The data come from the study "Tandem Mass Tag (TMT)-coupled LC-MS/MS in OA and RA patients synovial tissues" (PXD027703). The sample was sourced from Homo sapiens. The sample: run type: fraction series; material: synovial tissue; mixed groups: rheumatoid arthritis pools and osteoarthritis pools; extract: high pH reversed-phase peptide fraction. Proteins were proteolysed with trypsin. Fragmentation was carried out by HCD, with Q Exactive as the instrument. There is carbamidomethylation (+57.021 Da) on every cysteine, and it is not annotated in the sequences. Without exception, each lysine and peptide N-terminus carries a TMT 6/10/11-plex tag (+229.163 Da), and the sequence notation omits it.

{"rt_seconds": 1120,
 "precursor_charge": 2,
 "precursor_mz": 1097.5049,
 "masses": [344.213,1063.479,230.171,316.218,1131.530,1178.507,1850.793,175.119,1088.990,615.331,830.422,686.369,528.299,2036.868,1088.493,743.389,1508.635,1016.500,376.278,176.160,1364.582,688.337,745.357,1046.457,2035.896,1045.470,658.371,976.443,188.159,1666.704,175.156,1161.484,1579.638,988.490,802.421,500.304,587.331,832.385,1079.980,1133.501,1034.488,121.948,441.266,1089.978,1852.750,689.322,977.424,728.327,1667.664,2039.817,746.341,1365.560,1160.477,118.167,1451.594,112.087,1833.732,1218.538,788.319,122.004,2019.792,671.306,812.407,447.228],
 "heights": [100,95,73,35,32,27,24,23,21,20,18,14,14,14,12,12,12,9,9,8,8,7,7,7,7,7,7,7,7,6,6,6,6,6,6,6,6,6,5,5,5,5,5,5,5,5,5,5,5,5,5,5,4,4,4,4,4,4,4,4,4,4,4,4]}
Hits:
  NPSSAGSWN[Deamidated]SGSSGPGSTGNR	firm
Formula: C85[13C]4H137N28[15N]O36
Intensity explained: 81%
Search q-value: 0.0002
Protein: Fibrinogen alpha chain (FGA, P02671)
Position in protein: 288-308
Annotated peaks:
  112.087 R-NH3 immonium
  175.119 y1+
  230.171 whole tag
  316.218 a1+
  344.213 b1+
  441.266 b2+
  447.228 y4+
  500.304 a3+
  528.299 b3+
  587.331 a4+
  615.331 b4+
  658.371 a5+
  671.306 y7-NH3+
  686.369 b5+
  688.337 y7+
  728.327 y8-NH3+
  743.389 b6+
  745.357 y8+
  802.421 a7+
  812.407 b7-H2O+
  830.422 b7+
  832.385 y9+
  976.443 y11+
  1016.500 b8+
  1045.470 y12-H2O+
  1046.457 y12-NH3+
  1063.479 y12+
  1088.493 prec-H2O++
  1088.990 prec-NH3++
  1131.530 b9+
  1161.484 y13-NH3+
  1178.507 y13+
  1364.582 y14+
  1508.635 y16+
  1666.704 y18+
  1850.793 y20+